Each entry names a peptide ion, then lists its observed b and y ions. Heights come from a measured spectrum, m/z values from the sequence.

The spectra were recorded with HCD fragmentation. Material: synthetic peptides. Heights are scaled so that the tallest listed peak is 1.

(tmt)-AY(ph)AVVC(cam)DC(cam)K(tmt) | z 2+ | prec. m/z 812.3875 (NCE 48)
<pre>
> 301.207   1.00 "b1"
> 376.276   0.34 "y1"
> 536.306   0.59 "y2"
> 544.237   0.87 "b2"
> 615.274   0.81 "b3"
> 651.333   0.11 "y3"
> 714.343   0.35 "b4"
> 811.364   0.14 "y4"
> 813.411   0.07 "b5"
> 910.432   0.07 "y5"
> 1009.501   0.03 "y6"
> 1088.469   0.03 "b7"
</pre>

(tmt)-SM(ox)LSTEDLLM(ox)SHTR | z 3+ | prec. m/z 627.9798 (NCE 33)
<pre>
> 175.119   0.23 "y1"
> 207.116   0.09 "y3^2+"
> 250.632   0.07 "y4^2+"
> 276.167   0.30 "y2"
> 317.202   0.09 "b1"
> 324.150   0.19 "y5^2+"
> 380.692   0.35 "y6^2+"
> 413.226   0.26 "y3"
> 437.234   0.23 "y7^2+"
> 464.238   0.63 "b2"
> 494.748   0.09 "y8^2+"
> 500.258   0.79 "y4"
> 559.269   0.04 "y9^2+"
> 577.322   0.81 "b3"
> 647.293   0.95 "y5"
> 664.354   0.53 "b4"
> 760.377   0.65 "y6"
> 765.401   0.28 "b5"
> 873.461   0.18 "y7"
> 894.444   0.11 "b6"
> 988.488   0.19 "y8"
> 1009.471   1.00 "b7"
> 1117.531   0.09 "y9"
> 1122.555   0.26 "b8"
</pre>

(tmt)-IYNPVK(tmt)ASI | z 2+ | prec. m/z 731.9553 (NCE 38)
<pre>
> 132.102   0.01 "y1"
> 219.134   0.02 "y2"
> 343.254   1.00 "b1"
> 422.279   0.03 "y6^2+"
> 506.318   0.59 "b2"
> 587.373   0.58 "b6^2+"
> 620.361   0.82 "b3"
> 622.892   0.43 "b7^2+"
> 647.429   0.47 "y4"
> 666.408   0.30 "b8^2+"
> 717.413   0.12 "b4"
> 746.497   0.06 "y5"
> 816.482   0.22 "b5"
> 843.550   0.82 "y6"
> 957.593   0.28 "y7"
> 1120.656   0.44 "y8"
</pre>

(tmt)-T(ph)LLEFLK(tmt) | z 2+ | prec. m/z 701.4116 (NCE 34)
<pre>
> 376.276   1.00 "y1"
> 411.184   0.73 "b1"
> 489.360   0.57 "y2"
> 524.268   0.17 "b2"
> 636.428   0.91 "y3"
> 765.471   0.81 "y4"
> 766.395   0.17 "b4"
> 878.555   0.62 "y5"
> 913.463   0.12 "b5"
> 991.639   0.69 "y6"
> 1026.547   0.10 "b6"
</pre>

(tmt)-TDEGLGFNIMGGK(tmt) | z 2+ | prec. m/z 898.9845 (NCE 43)
<pre>
> 331.218   0.23 "b1"
> 376.276   0.26 "y1"
> 433.297   0.26 "y2"
> 446.245   1.00 "b2"
> 490.319   0.56 "y3"
> 575.287   0.36 "b3"
> 621.359   0.42 "y4"
> 632.309   0.45 "b4"
> 734.443   0.12 "y5"
> 745.393   0.22 "b5"
> 802.414   0.29 "b6"
> 848.486   0.10 "y6"
> 949.483   0.15 "b7"
> 995.555   0.04 "y7"
> 1052.576   0.09 "y8"
> 1063.526   0.38 "b8"
> 1165.660   0.02 "y9"
> 1176.610   0.07 "b9"
> 1222.682   0.03 "y10"
> 1307.650   0.02 "b10"
> 1351.724   0.02 "y11"
> 1466.751   0.01 "y12"
</pre>

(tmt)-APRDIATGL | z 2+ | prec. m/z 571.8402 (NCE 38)
<pre>
> 132.102   0.16 "y1"
> 189.123   0.33 "y2"
> 290.171   0.15 "y3"
> 301.207   0.29 "b1"
> 335.198   1.00 "b4^2+"
> 361.208   0.02 "y4"
> 391.740   0.08 "b5^2+"
> 427.258   0.13 "b6^2+"
> 477.782   0.13 "b7^2+"
> 506.293   0.15 "b8^2+"
> 669.388   0.02 "b4"
> 782.472   0.01 "b5"
> 842.473   0.11 "y8"
> 853.509   0.03 "b6"
> 954.557   0.01 "b7"
> 1011.578   0.01 "b8"
</pre>

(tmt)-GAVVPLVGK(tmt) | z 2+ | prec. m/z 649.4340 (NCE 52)
<pre>
> 287.192   0.36 "b1"
> 358.229   1.00 "b2"
> 376.276   0.07 "y1"
> 433.297   0.15 "y2"
> 457.297   0.45 "b3"
> 532.366   0.06 "y3"
> 556.366   0.12 "b4"
> 645.450   0.02 "y4"
> 742.502   0.04 "y5"
</pre>

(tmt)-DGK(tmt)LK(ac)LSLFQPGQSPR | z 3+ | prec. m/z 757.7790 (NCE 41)
<pre>
> 175.119   0.17 "y1"
> 272.172   0.37 "y2"
> 345.197   0.34 "b1"
> 359.204   0.10 "y3"
> 380.242   0.14 "b3^2+"
> 402.219   0.10 "b2"
> 436.784   0.23 "b4^2+"
> 521.837   1.00 "b5^2+"
> 544.284   0.12 "y5"
> 578.379   0.42 "b6^2+"
> 621.895   0.80 "b7^2+"
> 641.337   0.89 "y6"
> 678.437   0.31 "b8^2+"
> 751.971   0.16 "b9^2+"
> 759.477   0.12 "b3"
> 769.395   0.17 "y7"
> 816.000   0.12 "b10^2+"
> 872.561   0.11 "b4"
> 916.464   0.28 "y8"
> 964.070   0.07 "y15^2+"
> 1029.548   0.11 "y9"
> 1042.666   0.06 "b5"
> 1116.580   0.31 "y10"
> 1155.750   0.05 "b6"
> 1229.664   0.16 "y11"
> 1399.769   0.06 "y12"
</pre>

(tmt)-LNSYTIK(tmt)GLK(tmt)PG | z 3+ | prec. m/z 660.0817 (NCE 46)
<pre>
> 173.092   0.24 "y2"
> 343.254   0.84 "b1"
> 457.297   0.82 "b2"
> 529.360   0.12 "y6^2+"
> 530.350   0.39 "y3"
> 544.329   0.87 "b3"
> 585.902   0.07 "y7^2+"
> 639.895   0.18 "b7^2+"
> 643.434   0.07 "y4"
> 668.405   0.33 "b8^2+"
> 700.456   0.34 "y5"
> 707.393   0.70 "b4"
> 724.948   0.09 "b9^2+"
> 808.440   1.00 "b5"
> 921.524   0.35 "b6"
> 1057.713   0.04 "y6"
</pre>

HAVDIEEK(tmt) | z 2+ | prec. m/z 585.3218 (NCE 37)
<pre>
> 209.103   1.00 "b2"
> 308.172   0.15 "b3"
> 376.276   0.23 "y1"
> 423.199   0.19 "b4"
> 505.318   0.24 "y2"
> 536.283   0.05 "b5"
> 634.361   0.32 "y3"
> 747.445   0.28 "y4"
> 862.472   0.42 "y5"
> 961.540   0.53 "y6"
> 1032.578   0.23 "y7"
</pre>

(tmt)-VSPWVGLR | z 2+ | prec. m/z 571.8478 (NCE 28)
<pre>
> 175.119   1.00 "y1"
> 288.203   0.04 "y2"
> 329.239   0.87 "b1"
> 345.224   0.08 "y3"
> 416.271   0.41 "b2"
> 444.293   0.03 "y4"
> 699.403   0.25 "b4"
> 727.425   0.33 "y6"
> 798.471   0.36 "b5"
> 814.457   0.65 "y7"
> 855.493   0.33 "b6"
> 968.577   0.26 "b7"
</pre>